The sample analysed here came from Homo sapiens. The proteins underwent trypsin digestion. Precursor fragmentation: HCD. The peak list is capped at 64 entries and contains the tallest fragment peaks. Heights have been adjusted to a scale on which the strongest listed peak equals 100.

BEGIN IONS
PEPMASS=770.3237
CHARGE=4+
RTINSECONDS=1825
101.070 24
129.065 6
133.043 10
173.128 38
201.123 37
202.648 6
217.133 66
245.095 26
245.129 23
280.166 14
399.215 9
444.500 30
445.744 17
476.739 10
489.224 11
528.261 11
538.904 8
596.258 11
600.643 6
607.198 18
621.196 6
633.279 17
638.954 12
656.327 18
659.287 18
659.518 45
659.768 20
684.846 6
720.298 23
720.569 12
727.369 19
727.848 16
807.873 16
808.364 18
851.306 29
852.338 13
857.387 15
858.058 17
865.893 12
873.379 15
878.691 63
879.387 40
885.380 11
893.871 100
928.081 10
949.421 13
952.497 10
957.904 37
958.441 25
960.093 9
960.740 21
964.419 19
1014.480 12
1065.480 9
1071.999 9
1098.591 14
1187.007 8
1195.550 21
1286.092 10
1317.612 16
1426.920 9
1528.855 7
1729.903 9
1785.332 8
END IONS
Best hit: VTPFPM(+15.99)SC(+57.02)DLQGDC(+57.02)AC(+57.02)RDPQAQEHSR
How sure: 90%
Calculated mass: 3077.2848 Da
Matched intensity: 37%
Order not shown by the fragments: V1-T2, P3-F4, P5-L10, G12-D13, A15-D18, P19-A21, H24-R26
Labelled peaks: y15++ 893.871, y22+++ 878.691, a2 173.128, b2 201.123, y16++ 957.904, immonium Q 101.070, y2-NH3 245.129, y5 656.327, y12++ 727.848, b3-H2O 280.166, int. PFPM(+15.99) 489.224, y15-NH3++ 885.380, y4 528.261, y15+++ 596.258, y8++ 476.739, immonium C(cam) 133.043, y3 399.215, y13+++ 538.904